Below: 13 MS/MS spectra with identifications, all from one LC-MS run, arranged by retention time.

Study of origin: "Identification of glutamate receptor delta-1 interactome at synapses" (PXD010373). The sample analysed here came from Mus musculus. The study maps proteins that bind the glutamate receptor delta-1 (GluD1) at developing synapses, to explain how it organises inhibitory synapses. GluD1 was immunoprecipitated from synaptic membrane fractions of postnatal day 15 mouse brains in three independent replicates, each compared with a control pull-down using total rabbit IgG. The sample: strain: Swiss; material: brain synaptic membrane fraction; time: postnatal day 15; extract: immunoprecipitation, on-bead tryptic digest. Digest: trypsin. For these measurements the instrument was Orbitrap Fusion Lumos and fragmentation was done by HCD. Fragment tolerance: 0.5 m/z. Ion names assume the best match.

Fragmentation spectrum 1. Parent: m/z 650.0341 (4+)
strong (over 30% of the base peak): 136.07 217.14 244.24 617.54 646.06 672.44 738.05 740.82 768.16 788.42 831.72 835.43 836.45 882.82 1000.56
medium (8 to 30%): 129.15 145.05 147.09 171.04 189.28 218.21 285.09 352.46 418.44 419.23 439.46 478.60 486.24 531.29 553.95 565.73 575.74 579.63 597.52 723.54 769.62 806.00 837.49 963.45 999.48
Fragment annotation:
- y1 +K, 147.09
- y2 +P, 244.24
- y8, 836.45
- y9 +Y, 999.48
- y15^2, 831.72
- y17^2 +YT, 963.45
- b2 +RQ, 285.09
- b6, 672.44
- b7 +Y, 835.43
- b11-18^2, 597.52
- a1 or y1-18, 129.15
- b7^2 or y4, 418.44
- immonium Y, 136.07
- y8 isotope, 837.49
Ranking: {"RQQGSDYTSTSEEEYGSHHSSPK": "fairly confident"}
Molecular formula: C106H157N33O44
Species: Mus musculus
Precursor neutral mass: 2596.107 Da

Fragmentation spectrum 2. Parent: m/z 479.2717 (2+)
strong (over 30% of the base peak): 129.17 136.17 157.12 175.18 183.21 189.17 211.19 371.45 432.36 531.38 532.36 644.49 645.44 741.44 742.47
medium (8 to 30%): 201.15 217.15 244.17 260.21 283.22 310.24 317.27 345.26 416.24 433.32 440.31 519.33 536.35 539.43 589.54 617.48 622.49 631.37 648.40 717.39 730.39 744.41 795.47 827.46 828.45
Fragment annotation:
- y1 +R, 175.18
- y3 +GI, 345.26
- y4 +S, 432.36
- y5 +V, 531.38
- y6 +L, 644.49
- y7 +P, 741.44
- y7^2, 371.45
- b2 +SE, 217.15
- y1-18, 157.12
- a2, 189.17
Ranking: {"SEPLVSGIR": "confident"}
Molecular formula: C41H72N12O14
Species: Mus musculus
Precursor neutral mass: 956.529 Da

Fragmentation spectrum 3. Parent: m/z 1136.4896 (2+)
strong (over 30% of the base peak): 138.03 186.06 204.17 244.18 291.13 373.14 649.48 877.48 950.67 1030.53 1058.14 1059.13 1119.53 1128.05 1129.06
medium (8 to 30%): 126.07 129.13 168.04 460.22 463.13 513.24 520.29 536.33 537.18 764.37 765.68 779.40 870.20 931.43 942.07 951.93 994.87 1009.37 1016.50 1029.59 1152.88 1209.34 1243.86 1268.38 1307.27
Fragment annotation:
- y2 +GK, 204.17
- y3 +S, 291.13
- y6 +SSA, 536.33
- y7 +I, 649.48
- y8 +D, 764.37
- y10 +HQ, 1029.59
- y18^2, 950.67
- b2 +DQ, 244.18
- b3 +E, 373.14
- b4 +F, 520.29
- y1-18, 129.13
- y2-18, 186.06
Ranking: {"DQEFSSSDAFEHQDISSASGK": "fairly confident"}
Molecular formula: C94H138N26O40
Species: Mus musculus
Precursor neutral mass: 2270.965 Da

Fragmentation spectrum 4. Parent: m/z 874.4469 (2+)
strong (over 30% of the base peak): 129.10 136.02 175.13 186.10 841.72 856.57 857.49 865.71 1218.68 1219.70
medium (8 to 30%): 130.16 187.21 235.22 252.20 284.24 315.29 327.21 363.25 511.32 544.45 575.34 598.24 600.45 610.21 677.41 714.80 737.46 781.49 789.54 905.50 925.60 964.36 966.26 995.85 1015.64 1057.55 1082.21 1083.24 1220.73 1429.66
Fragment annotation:
- y1 +R, 175.13
- y7, 856.57
- y10 +PHQ, 1218.68
- b2 +NA, 186.10
- b3 +E, 315.29
- b11^2, 600.45
- b6-17, 610.21
- precursor-18^2, 865.71
- y10 isotope, 1219.70
Ranking: {"NAESQPHQPPLNIFR": "fairly confident"}
Molecular formula: C77H118N24O23
Precursor neutral mass: 1746.879 Da

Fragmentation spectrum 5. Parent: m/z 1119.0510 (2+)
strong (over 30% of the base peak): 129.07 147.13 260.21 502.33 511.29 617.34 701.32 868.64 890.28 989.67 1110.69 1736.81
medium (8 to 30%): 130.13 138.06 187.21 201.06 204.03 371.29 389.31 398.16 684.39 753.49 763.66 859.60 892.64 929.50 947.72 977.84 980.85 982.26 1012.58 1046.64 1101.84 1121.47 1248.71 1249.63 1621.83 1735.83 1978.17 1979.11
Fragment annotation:
- y1 +K, 147.13
- y2 +I, 260.21
- y3 +E, 389.31
- y4 +L, 502.33
- y5 +D, 617.34
- y16^2, 890.28
- y17^2 +D, 947.72
- b11, 1248.71
- b14^2 +GEA, 753.49
- b16 +DD, 1735.83
- b16^2, 868.64
- y1-18, 129.07
- y3-18, 371.29
- b16-18^2, 859.60
- a2, 187.21
- b18^2 or y9, 989.67
- b11 isotope, 1249.63
Ranking: {"LTEDSGYVRVQGEADDLEIK": "fairly confident"}
Molecular formula: C95H153N25O37
Species: Mus musculus
Precursor neutral mass: 2236.087 Da

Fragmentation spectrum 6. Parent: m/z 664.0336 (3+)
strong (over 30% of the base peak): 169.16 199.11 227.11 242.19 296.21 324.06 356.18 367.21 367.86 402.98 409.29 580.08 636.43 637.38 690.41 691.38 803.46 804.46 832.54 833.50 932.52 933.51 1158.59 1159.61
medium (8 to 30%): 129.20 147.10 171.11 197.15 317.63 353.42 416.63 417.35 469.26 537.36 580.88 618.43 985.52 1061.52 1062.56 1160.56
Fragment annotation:
- y1 +K, 147.10
- y6, 690.41
- y7 +I, 803.46
- y8 +E, 932.52
- y9 +E, 1061.52
- y10 +P, 1158.59
- y10^2, 580.08
- b3 +SAH, 296.21
- b4 +L, 409.29
- b5 +K, 537.36
- b6 +V, 636.43
- b7^2 +P, 367.21
- b8 +V, 832.54
- b8^2, 416.63
- y1-18, 129.20
- b6-18, 618.43
- y6 isotope, 691.38
Ranking: {"SAHLKVPVPEEISVDLEK": "confident"}
Molecular formula: C89H148N22O29
Species: Mus musculus
Precursor neutral mass: 1989.079 Da

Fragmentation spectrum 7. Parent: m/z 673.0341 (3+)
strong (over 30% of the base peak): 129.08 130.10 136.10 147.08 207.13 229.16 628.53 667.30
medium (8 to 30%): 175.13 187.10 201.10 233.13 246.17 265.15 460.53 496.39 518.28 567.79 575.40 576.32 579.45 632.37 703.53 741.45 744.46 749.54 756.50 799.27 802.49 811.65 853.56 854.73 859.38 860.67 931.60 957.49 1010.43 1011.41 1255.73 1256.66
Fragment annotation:
- y1 +K, 147.08
- y2 +V, 246.17
- y4 +DV, 460.53
- y5 +D, 575.40
- y7 +KV, 802.49
- y8 +E, 931.60
- y11 +PNI, 1255.73
- y11^2, 628.53
- y13^2 +II, 741.45
- y14^2 +D, 799.27
- b7, 859.38
- y1-18, 129.08
- y2-17, 229.16
- b4-18, 518.28
- b5-17, 632.37
- b6-18, 744.46
- a2, 265.15
- precursor-18^3, 667.30
- immonium Y, 136.10
- y11 isotope, 1256.66
Ranking: {"EYKDIIPNIEKVDDVVK": "confident"}
Molecular formula: C91H149N21O30
Species: Mus musculus
Precursor neutral mass: 2016.080 Da

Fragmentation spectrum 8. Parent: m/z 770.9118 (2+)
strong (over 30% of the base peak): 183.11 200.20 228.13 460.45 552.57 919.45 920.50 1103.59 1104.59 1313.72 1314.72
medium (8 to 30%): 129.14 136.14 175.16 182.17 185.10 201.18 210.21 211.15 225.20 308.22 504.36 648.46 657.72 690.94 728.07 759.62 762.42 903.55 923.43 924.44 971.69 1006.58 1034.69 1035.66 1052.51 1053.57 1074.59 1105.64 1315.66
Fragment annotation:
- y1 +R, 175.16
- y6, 648.46
- y9 +PSS, 919.45
- y9^2, 460.45
- y11 +PS, 1103.59
- y11^2, 552.57
- y13 +PL, 1313.72
- y13^2, 657.72
- b2 +QV, 228.13
- b2-18, 210.21
- b2-17, 211.15
- b3-17, 308.22
- a2, 200.20
- y10 or b10-18, 1006.58
Ranking: {"QVPLPSPSSMSAALR": "fairly confident"}
Molecular formula: C66H113N19O21S
Species: Mus musculus
Precursor neutral mass: 1539.809 Da

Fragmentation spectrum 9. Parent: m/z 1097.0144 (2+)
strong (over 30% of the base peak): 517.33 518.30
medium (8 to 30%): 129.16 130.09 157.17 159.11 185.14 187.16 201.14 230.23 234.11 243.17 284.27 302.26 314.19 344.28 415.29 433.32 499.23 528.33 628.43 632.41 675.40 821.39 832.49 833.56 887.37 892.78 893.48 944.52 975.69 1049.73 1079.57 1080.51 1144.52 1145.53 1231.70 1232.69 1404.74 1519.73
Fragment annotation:
- y2 +SK, 234.11
- y5 +PGE, 517.33
- y6 +D, 632.41
- y8 +SL, 832.49
- y11 +PSQ, 1144.52
- y12 +S, 1231.70
- b2 +AL, 185.14
- b4 +FT, 433.32
- b6 +LE, 675.40
- b10, 1049.73
- y1-18, 129.16
- y5-18, 499.23
- b3-18, 314.19
- b4-18, 415.29
- b5-18, 528.33
- b9-18, 944.52
- a2, 157.17
- y5 isotope, 518.30
- y8 isotope, 833.56
- y11 isotope, 1145.53
- y12 isotope, 1232.69
Ranking: {"ALFTLEDGDSPSQSLDPGESK": "fairly confident"}
Molecular formula: C93H145N23O38
Species: Mus musculus
Precursor neutral mass: 2192.014 Da

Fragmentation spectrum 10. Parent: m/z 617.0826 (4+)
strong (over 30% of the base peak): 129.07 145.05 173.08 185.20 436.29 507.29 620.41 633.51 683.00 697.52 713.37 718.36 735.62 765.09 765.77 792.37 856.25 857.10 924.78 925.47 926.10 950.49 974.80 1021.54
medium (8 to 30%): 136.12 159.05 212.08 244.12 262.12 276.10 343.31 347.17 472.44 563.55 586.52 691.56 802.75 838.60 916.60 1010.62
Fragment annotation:
- y5, 586.52
- y12^2, 735.62
- y13^2 +L, 792.37
- y14^2 +Q, 856.25
- y15^2 +H, 924.78
- b2 +AT, 173.08
- b3-18, 212.08
- a2, 145.05
- immonium W, 159.05
Ranking: {"ATGFAAVHQLLTERWPTTPVNR": "fairly confident"}
Molecular formula: C111H173N33O31
Species: Mus musculus
Precursor neutral mass: 2464.301 Da

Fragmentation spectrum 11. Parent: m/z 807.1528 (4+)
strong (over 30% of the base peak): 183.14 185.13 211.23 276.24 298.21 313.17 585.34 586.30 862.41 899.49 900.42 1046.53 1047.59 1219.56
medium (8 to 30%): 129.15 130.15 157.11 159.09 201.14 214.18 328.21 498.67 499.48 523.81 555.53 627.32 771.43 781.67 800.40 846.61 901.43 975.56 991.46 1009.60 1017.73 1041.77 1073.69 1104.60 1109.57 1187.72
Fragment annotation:
- y2 +TR, 276.24
- y5 +PPD, 585.34
- y9, 1046.53
- y9^2, 523.81
- y13^2, 781.67
- y17^2, 1009.60
- b2 +AG, 129.15
- b8, 800.40
- b9 +V, 899.49
- b10^2 +P, 498.67
- b11 +I, 1109.57
- b11^2, 555.53
- y1-18, 157.11
- immonium W, 159.09
- y5 isotope, 586.30
- b9 isotope, 900.42
- y9 isotope, 1047.59
Ranking: {"AGMGAHFQVPIVNNVEWETVPNHLPPDTR": "fairly confident"}
Molecular formula: C144H217N41O42S
Species: Mus musculus
Precursor neutral mass: 3224.582 Da

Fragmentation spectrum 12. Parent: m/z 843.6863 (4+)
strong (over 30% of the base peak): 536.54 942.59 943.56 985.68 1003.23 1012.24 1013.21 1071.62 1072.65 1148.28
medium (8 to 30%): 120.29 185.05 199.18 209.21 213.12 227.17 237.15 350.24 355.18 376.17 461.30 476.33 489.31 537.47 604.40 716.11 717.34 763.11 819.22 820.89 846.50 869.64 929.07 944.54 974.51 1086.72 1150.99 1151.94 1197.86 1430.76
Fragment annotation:
- y4, 476.33
- y5 +Q, 604.40
- y6 +I, 717.34
- y8 +EQ, 974.51
- y9 +P, 1071.62
- y9^2, 536.54
- b4^2, 213.12
- b14^2, 819.22
- b15^2 +T, 869.64
- b20^2, 1150.99
- b18-18^2, 1012.24
- immonium F, 120.29
Ranking: {"(-17.03)-QALEQISDFRNTHITTTTFIPEQIQTLSR": "fairly confident"}
Molecular formula: C148H235N41O49
Species: Mus musculus
Precursor neutral mass: 3370.716 Da

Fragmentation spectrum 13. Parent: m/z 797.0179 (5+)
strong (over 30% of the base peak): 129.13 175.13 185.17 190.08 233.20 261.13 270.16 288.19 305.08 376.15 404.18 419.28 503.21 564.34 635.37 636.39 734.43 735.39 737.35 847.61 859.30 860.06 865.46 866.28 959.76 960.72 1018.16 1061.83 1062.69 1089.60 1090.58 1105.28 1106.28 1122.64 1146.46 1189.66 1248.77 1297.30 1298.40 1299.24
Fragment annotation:
- y3 +LMR, 419.28
- y9, 1122.64
- y18^2, 1061.83
- y19^2 +S, 1105.28
- y19^3, 737.35
- y22^2 +SSL, 1248.77
- y23^2 +P, 1297.30
- y23^3, 865.46
- y26^3 +PSV, 959.76
- b3 +SSL, 288.19
- b23^2, 1146.46
- y1 or b2, 175.13
Ranking: {"SSLFLASSALKPSVPSSLSSSQEILKDVAEMKEDLMR": "fairly confident"}
Molecular formula: C172H290N44O59S2
Species: Mus musculus
Precursor neutral mass: 3980.053 Da